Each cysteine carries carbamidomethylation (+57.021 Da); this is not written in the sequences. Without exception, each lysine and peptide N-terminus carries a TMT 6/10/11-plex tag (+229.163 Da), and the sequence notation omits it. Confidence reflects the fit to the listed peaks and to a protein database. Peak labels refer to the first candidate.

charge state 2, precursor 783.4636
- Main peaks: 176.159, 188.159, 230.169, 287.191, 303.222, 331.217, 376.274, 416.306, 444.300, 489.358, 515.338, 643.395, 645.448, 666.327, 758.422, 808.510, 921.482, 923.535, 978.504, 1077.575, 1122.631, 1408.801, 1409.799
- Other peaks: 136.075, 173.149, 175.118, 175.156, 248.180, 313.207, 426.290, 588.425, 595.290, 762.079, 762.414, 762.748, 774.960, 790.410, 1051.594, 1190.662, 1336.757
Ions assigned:
376.27  y1 +K
489.36  y2 +L
588.43  y3 +V
645.45  y4 +G
808.51  y5 +Y
923.54  y6 +D
1051.59  y7 +Q
1122.63  y8 +A
331.22  b1 +T
444.30  b2 +I
515.34  b3 +A
643.40  b4 +Q
758.42  b5 +D
921.48  b6 +Y
978.50  b7 +G
1077.58  b8 +V
1190.66  b9 +L
426.29  b2-18
303.22  a1
416.31  a2
136.08  imm Y
230.17  whole tag
Top candidate: TIAQDYGVLK (high, 99%)
PTMs: only the fixed ones
Elemental formula: C66[13C]8H122N14[15N]2O20
Monoisotopic mass: 1564.9230 Da
Backbone bonds with an ion: 9 of 9
Protein's organism: Mus musculus
Observed mass: 1564.913 Da

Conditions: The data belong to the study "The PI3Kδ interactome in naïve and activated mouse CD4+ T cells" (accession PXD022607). Species sampled: Mus musculus. Sample conditions: material: CD4+ T cell blasts; extract: streptavidin affinity purification; mixed: p110δ-AviTag vs control pull-down, unstimulated vs TCR-stimulated. The digesting enzyme was trypsin. Peptides were fragmented with HCD and the spectra were recorded on Q Exactive Plus.